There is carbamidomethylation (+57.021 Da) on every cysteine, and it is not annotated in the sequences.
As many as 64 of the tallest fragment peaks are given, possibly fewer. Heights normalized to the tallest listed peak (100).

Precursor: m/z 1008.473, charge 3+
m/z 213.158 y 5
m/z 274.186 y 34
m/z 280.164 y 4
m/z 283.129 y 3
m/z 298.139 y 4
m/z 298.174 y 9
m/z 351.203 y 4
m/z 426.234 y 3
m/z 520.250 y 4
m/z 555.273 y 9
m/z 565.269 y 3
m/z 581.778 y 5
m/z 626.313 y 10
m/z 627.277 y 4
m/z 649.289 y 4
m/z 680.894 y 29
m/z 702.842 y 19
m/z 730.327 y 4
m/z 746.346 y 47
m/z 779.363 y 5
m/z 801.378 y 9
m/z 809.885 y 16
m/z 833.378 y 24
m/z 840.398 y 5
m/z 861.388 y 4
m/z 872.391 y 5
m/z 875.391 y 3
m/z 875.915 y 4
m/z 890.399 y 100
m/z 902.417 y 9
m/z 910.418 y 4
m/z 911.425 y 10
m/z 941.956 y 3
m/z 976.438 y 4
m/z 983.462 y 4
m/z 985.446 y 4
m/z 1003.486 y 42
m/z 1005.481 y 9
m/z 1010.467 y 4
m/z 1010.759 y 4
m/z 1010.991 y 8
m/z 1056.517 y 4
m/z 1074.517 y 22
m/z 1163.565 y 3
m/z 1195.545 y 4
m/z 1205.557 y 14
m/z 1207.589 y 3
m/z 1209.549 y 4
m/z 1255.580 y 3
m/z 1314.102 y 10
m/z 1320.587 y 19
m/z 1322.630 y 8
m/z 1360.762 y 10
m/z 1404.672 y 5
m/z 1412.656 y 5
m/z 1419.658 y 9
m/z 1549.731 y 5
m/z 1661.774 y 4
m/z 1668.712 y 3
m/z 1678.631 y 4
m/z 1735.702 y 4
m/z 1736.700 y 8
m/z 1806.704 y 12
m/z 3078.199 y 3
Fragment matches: y_2 at 274.186 | int(PVT-H2O) at 280.164 | b_3 at 298.139 | int(PVT) at 298.174 | int(PVTQ) at 426.234 | y_4 at 520.250 | int(PVTQE) at 555.273 | b_6 at 626.313 | y_5 at 649.289 | y_6 at 746.346 | y_7 at 833.378 | y_8-H2O at 872.391 | y_8 at 890.399 | y_19-H2O²⁺ at 983.462 | y_9 at 1003.486 | y_10-H2O at 1056.517 | y_10 at 1074.517 | y_11 at 1205.557 | y_25²⁺ at 1314.102 | y_12 at 1320.587 | y_13 at 1419.658 | y_15 at 1661.774
Ranked matches: {"EAPVTQEAVN(deam)GHGALEVDMALGSPEMDVR": "confident, 98%"}
Mods: deamidation on N10
Calculated mass: 3022.4012 Da
Cleavages seen: 15 of 28
From protein: DNA-directed RNA polymerase I subunit RPA34 (POLR1G, O15446)
Protein positions: 183-211
Observed mass: 3022.397 Da
Residues the ladder does not order: E1-P3, T5-Q6, E7-A14, L15-E16, M26-D27, V28-R29

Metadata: The sample was obtained from Homo sapiens. The technique used to fragment the peptides was HCD.